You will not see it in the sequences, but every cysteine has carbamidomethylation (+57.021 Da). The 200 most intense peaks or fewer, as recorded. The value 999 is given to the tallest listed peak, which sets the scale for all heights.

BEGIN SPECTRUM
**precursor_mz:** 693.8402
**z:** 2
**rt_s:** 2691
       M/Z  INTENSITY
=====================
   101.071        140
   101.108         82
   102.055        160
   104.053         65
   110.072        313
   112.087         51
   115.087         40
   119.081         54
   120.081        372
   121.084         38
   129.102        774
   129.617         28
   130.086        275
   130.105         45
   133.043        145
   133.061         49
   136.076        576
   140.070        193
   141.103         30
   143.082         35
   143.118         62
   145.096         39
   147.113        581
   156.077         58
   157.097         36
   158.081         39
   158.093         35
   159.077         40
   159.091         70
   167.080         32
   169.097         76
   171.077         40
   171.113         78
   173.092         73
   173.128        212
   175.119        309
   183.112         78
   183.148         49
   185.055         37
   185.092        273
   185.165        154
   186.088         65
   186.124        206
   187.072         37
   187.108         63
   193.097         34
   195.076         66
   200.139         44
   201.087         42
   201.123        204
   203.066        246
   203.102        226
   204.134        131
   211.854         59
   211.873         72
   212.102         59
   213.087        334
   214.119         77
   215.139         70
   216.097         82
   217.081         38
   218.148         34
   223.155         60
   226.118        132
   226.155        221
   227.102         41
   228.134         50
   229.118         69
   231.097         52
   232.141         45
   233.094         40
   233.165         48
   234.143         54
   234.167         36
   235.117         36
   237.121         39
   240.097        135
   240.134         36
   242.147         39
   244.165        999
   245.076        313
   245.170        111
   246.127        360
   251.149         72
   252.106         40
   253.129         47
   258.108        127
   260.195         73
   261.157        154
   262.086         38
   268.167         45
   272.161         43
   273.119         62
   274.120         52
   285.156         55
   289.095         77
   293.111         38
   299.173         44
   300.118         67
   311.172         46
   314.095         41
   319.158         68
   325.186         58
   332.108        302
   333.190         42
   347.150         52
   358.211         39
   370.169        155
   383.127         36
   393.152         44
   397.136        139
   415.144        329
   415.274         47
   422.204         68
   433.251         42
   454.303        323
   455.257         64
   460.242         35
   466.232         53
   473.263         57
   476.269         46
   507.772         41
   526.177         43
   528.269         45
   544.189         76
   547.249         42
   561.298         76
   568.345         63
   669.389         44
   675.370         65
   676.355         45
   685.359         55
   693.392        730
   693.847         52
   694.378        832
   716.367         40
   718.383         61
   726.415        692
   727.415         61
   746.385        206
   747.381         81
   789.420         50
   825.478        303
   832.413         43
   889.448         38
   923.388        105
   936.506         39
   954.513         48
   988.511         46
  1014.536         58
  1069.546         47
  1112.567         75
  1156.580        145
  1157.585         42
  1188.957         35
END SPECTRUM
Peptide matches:
1) ETSDEVGTNPLPK - 99%
Cleavages seen: 10 of 12 | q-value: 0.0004
Peak annotations: 244.165 y_2, 129.102 y_1-H2O, 726.415 y_7, 147.113 y_1, 213.087 b_2-H2O, 415.144 b_4-H2O, 454.303 y_4, 825.478 y_8, 332.108 internal-SDE, 130.086 y_1-NH3, 203.102 a_2, 226.155 y_2-H2O, 102.055 a_1, 370.169 internal-GTNP, 1156.580 y_11, 245.170 y_2 M+1, 101.108 imm(K), 544.189 b_5-H2O, 300.118 b_3-H2O, 568.345 y_5, 273.119 internal-GTN, 727.415 y_7 M+1, 325.186 internal-NPL, 231.097 b_2, 954.513 y_9, 1069.546 y_10, 130.105 y_1-H2O M+1, 669.389 y_6, 1157.585 y_11 M+1, 314.095 internal-SDE-H2O, 936.506 y_9-H2O

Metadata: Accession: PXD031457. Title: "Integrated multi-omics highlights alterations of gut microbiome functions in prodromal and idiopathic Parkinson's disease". Fecal proteins reduced (DTT), alkylated (iodoacetamide), SP3 bead clean-up, trypsin digestion, two peptide elution fractions; nanoLC on Acclaim PepMap C18 coupled via TriVersa NanoMate to Q Exactive HF, full MS 350-1550 m/z at 120,000 resolution, label-free. Recorded for this sample: organism: human gut metagenome; material: feces. Protease for the digest: trypsin. The measurements were made on Q Exactive HF.